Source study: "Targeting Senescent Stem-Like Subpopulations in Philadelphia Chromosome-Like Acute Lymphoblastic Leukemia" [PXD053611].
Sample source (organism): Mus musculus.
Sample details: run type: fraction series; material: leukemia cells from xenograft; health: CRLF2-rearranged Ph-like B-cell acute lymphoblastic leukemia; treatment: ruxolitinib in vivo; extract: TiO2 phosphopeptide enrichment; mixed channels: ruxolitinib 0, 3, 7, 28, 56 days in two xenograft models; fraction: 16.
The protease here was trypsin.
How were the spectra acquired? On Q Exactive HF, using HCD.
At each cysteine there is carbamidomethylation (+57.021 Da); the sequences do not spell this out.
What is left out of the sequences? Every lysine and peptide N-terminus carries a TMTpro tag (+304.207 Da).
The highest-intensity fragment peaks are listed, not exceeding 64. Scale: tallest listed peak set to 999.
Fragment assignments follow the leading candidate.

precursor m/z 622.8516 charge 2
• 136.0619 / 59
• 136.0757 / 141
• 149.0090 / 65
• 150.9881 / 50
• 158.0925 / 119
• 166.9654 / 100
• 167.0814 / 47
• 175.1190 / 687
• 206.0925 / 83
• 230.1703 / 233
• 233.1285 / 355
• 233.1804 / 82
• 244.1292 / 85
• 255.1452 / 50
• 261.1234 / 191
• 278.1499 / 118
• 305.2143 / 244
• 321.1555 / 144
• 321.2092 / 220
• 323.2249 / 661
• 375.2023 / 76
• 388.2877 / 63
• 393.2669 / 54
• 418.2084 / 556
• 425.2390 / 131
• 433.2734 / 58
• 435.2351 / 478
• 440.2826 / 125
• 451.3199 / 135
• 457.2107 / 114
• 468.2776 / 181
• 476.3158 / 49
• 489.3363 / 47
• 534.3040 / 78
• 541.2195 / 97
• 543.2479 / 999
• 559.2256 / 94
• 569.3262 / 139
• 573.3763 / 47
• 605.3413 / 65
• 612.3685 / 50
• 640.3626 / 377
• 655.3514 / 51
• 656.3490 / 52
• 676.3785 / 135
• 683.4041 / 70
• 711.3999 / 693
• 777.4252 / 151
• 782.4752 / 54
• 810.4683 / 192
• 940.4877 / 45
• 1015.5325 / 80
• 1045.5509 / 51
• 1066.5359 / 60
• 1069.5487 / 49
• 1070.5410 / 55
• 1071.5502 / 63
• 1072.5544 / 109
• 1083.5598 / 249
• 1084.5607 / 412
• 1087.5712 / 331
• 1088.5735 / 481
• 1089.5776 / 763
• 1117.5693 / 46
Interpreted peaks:
136.0757 imm(Y)
158.0925 y1-NH3
175.1190 y1
244.1292 internal TAA
305.2143 cleaved tag
321.1555 y2-NH3
418.2084 y3-NH3
435.2351 y3
440.2826 a1
468.2776 b1
534.3040 y4
569.3262 b2
605.3413 y5
612.3685 a3
640.3626 b3
676.3785 y6
683.4041 a4
711.3999 b4
777.4252 y7
782.4752 a5
810.4683 b5
Putative peptide: YTAAVPYR [confident]
PTMs: only the fixed ones
Calculated monoisotopic mass: 1243.6886 Da
Precursor error: +0.1 ppm
Share of listed intensity explained: 40%
Cleavages seen: 6 of 7
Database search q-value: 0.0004
Protein: 7-dehydrocholesterol reductase (Dhcr7, O88455)
Position in protein: 458-465
Precursor neutral mass: 1243.689 Da